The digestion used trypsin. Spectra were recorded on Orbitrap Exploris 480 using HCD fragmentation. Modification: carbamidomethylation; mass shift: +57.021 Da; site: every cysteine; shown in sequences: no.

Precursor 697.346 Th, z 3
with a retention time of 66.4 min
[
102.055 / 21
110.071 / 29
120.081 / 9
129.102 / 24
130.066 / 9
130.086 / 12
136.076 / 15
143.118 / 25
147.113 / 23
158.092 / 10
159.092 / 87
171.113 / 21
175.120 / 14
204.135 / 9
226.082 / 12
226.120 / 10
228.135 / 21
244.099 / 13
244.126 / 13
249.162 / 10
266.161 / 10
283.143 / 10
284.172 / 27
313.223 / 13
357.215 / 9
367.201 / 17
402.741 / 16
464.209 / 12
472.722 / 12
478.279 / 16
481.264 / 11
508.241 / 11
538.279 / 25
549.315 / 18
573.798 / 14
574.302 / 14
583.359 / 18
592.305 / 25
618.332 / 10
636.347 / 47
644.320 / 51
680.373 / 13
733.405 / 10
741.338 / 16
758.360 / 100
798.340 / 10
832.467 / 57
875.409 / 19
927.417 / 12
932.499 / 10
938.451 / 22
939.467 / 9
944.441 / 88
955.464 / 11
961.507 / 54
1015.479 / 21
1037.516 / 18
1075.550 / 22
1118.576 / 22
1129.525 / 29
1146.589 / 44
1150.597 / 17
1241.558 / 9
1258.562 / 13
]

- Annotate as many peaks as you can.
  147.113	y1
284.172	y2
644.320	y5
758.360	y6
944.441	y7
472.722	y7^2
1015.479	y8
508.241	y8^2
1129.525	y9
1258.562	y10
875.409	y15^2
171.113	b2
228.135	b3
478.279	b5
549.315	b6
636.347	b7
733.405	b8
367.201	b8^2
832.467	b9
961.507	b10
1075.550	b11
538.279	b11^2
1146.589	b12
573.798	b12^2
129.102	y1-H2O
130.086	y1-NH3
266.161	y2-H2O
741.338	y6-NH3
927.417	y7-NH3
464.209	y7-NH3^2
618.332	b7-H2O
143.118	a2
102.055	imm E
110.071	imm H
159.092	imm W
574.302	b12^2+i

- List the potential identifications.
  VAGIHASPVENAWNSCLHK
Estimated confidence: secure, 99%

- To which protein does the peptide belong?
  Outer membrane Bmp family protein (pRL90203, Q1M936, Rhizobium johnstonii), residues 36 to 54 (not unique: other genes encoding it, 15).